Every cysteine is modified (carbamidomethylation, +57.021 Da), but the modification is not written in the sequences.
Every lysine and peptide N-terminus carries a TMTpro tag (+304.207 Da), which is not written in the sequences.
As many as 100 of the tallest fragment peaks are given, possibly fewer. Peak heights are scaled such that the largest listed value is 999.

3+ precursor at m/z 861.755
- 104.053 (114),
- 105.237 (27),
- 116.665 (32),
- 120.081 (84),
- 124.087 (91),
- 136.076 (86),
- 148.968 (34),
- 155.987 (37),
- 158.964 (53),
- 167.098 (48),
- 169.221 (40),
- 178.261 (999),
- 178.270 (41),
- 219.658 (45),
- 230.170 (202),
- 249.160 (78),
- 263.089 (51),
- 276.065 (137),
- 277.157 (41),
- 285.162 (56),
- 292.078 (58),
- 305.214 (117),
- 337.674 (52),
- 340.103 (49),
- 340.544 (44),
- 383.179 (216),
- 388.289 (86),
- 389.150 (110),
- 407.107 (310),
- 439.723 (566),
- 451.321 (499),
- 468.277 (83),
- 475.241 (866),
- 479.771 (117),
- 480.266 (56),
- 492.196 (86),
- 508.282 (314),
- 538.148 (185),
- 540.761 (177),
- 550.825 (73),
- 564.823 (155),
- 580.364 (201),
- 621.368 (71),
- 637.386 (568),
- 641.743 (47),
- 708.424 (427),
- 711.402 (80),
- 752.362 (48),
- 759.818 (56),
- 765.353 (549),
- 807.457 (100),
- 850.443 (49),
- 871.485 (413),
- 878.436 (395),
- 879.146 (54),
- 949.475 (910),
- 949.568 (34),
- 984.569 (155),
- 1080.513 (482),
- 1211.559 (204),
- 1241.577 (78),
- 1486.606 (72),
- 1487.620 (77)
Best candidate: GGGCELAMMCDIIYAGEK (99%)
Mods: only the fixed ones
Theoretical neutral mass: 2582.2498 Da
Bonds covered: 12 of 17
Protein match: Enoyl-CoA hydratase, mitochondrial (Echs1, Q8BH95)
Position in protein: 140-157
Peaks accounted for: 104.053 M immonium, 136.076 Y immonium, 249.160 internal IY-CO, 263.089 internal MM, 276.065 internal CD, 277.157 internal IY, 292.078 internal MC, 305.214 tag ion, 389.150 internal CDI, 407.107 internal MCD, 451.321 y1, 538.148 internal MMCD, 580.364 y2, 637.386 y3, 708.424 y4, 765.353 b5, 850.443 a6, 871.485 y5, 878.436 b6, 949.475 b7, 984.569 y6, 1080.513 b8, 1211.559 b9, 1486.606 b11, 1487.620 b11 isotope

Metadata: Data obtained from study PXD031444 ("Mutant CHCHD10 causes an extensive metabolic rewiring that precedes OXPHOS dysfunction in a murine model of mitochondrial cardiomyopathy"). Sample: Mus musculus. Sample conditions: material: heart. The digesting enzyme was trypsin. Acquired on Orbitrap Fusion Lumos with HCD.